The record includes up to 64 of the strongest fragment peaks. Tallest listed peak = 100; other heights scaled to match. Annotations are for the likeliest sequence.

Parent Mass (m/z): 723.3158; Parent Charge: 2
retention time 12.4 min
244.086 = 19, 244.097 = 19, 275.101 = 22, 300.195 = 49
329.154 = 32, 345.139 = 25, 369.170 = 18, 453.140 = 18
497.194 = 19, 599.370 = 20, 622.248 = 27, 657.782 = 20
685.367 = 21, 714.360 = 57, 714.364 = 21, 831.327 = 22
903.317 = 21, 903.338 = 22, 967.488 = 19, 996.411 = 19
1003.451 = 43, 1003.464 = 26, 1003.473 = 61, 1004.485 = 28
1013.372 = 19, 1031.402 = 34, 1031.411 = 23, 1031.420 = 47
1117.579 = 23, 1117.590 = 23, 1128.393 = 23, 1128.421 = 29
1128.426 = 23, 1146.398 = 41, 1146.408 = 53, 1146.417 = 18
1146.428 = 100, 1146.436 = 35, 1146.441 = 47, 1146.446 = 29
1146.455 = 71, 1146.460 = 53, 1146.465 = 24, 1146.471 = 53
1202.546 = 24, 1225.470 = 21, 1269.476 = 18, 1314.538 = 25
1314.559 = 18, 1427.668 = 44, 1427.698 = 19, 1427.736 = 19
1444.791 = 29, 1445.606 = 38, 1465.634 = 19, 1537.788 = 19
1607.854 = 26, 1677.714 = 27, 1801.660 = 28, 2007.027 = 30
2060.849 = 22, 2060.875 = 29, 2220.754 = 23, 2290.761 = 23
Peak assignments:
ion	m/z
y3 +PAL	300.195
y11	1202.546
b2 +DQ	244.097
b7	831.327
b9 +AE	1031.402
b10 +D	1146.436
b11^2 +P	622.248
b12 +A	1314.538
b12^2	657.782
b9-18	1013.372
b10-18	1128.421
b11-18	1225.470
Candidate peptides:
1) DQGYEHTAEDPAL, high, 99%
Monoisotopic mass: 1444.6107 Da
Explained intensity: 17%
Backbone bonds with an ion: 6 of 12
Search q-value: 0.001
Protein's organism: Homo sapiens
Neutral mass: 1444.617 Da
Order not shown by the fragments: D1-Q2, G3-T7, A8-E9

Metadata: The specimen is from Homo sapiens. Sample details: run type: fraction series; strain: IHW09060; material: HLA-homozygous B lymphoblastoid cells; medium: RPMI with 15% fetal bovine serum and sodium pyruvate; extract: HLA-DQ-bound peptides (SPVL3 antibody affinity eluate); fraction: RP-HPLC fraction 18. Digestion: none; peptides measured without protease treatment. The mass spectrometer was TripleTOF 5600.